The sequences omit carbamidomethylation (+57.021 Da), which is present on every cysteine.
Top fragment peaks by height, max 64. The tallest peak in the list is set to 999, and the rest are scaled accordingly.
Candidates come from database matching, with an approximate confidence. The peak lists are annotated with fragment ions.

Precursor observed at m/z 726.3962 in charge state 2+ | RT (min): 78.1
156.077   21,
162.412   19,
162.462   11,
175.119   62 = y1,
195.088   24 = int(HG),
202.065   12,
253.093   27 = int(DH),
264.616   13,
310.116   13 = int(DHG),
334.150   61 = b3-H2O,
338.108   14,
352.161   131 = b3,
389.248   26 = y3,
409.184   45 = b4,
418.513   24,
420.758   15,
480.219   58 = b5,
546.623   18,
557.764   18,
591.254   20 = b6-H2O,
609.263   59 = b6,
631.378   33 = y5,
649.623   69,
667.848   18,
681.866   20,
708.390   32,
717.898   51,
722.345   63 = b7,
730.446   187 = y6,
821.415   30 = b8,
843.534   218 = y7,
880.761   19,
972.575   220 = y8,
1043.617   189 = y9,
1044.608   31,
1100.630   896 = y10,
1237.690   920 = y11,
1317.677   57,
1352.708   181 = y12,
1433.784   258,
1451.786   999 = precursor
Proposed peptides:
#1 VDHGAEIVIETLR | 99%
PTMs: none
Molecular formula: C63H106N18O21
Calculated mass: 1450.7780 Da
Mass error: -0.1 ppm
Matched intensity: 86%
Bond coverage: 10 of 12
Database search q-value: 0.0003
Protein match: Microtubule-associated protein (LOC113108378, A0A6P6Q501)
Protein positions: 1659-1671

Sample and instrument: Biological source: Carassius carassius. Experimental condition: material: brain; extract: phosphopeptides (TiO2 enrichment). Proteolysis was carried out with trypsin. Note that the instrument was Q Exactive.